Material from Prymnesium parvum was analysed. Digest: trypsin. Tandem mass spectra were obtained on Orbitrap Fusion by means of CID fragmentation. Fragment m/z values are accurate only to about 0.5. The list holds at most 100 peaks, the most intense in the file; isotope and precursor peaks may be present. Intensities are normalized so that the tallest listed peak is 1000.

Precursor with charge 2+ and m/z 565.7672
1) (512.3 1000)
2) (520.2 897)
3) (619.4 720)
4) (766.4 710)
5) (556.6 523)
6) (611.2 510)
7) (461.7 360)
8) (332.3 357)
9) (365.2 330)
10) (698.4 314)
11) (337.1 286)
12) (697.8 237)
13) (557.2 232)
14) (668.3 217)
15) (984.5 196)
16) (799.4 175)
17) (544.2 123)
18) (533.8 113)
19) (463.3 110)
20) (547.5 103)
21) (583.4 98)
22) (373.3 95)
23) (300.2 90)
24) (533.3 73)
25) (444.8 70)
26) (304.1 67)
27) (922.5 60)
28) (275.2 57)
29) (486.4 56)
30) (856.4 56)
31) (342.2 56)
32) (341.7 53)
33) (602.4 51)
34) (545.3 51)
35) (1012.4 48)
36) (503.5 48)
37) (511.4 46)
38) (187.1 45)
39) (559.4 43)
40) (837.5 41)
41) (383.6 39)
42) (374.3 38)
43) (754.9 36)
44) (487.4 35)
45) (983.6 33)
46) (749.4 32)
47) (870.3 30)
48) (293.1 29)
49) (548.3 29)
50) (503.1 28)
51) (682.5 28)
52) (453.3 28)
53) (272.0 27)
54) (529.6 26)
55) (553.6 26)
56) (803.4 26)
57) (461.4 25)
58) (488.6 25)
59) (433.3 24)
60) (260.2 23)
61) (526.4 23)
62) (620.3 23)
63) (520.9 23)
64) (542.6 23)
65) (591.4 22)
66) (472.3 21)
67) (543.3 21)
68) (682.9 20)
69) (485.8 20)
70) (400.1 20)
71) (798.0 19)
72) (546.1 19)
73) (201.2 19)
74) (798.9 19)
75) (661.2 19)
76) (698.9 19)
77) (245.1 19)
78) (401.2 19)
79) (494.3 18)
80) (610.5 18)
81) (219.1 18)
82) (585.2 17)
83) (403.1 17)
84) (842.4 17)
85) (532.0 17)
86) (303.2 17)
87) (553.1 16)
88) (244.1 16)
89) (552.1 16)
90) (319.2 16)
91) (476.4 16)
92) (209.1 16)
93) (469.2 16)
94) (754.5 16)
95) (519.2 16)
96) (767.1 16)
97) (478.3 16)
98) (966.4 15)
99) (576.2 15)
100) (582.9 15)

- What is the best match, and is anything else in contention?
  (-17.03)-QPGVM(+15.99)VGMGQK, 99%

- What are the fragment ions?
  275.2 → y2
332.3 → y3
463.3 → y4
520.2 → y5
619.4 → y6
766.4 → y7
433.3 → y8^2+
922.5 → y9
461.7 → y9^2+
365.2 → b4
512.3 → b5
611.2 → b6
668.3 → b7
799.4 → b8
856.4 → b9
984.5 → b10
602.4 → y6-NH3
749.4 → y7-NH3
337.1 → a4
583.4 → a6
556.6 → prec-H2O^2+
620.3 → y6 isotope

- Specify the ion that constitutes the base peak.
  You are looking at b5 at m/z 512.3, which corresponds to the first 5 residues (QPGVM), charge 1+.